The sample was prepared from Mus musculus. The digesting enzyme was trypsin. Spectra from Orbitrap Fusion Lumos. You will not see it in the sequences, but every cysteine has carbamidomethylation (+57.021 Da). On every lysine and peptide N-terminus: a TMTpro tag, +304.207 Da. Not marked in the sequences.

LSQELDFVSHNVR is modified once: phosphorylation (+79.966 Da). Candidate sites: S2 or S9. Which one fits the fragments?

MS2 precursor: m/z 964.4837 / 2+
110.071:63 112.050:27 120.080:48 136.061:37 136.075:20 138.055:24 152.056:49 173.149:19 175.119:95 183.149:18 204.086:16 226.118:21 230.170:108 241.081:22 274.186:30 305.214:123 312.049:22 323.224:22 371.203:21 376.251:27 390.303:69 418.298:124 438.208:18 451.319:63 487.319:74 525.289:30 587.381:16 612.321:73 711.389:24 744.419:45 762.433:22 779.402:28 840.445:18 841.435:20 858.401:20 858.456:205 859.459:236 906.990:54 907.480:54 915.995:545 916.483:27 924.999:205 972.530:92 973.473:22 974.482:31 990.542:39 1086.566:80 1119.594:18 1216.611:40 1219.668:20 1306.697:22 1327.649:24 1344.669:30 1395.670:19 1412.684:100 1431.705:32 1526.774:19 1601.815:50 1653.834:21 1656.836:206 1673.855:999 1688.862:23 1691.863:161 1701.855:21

The modification sits at S2, so the peptide is LS(ph)QELDFVSHNVR. The ion evidence from y5 at 612.321, y7 at 858.456 and y9 at 1086.566 matches a modified S2 and not a modification on S9.

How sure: 99%
Identified fragments:
175.119  y1
274.186  y2
525.289  y4
612.321  y5
711.389  y6
858.456  y7
1086.566  y9
418.298  b1
371.203  y3-NH3
840.445  y7-H2O
841.435  y7-NH3
1412.684  y12-H3PO4
487.319  b2-H3PO4
744.419  b4-H3PO4
972.530  b6-H3PO4
1119.594  b7-H3PO4
390.303  a1
438.208  int VSHN
110.071  Imm-H
120.080  Imm-F
305.214  intact tag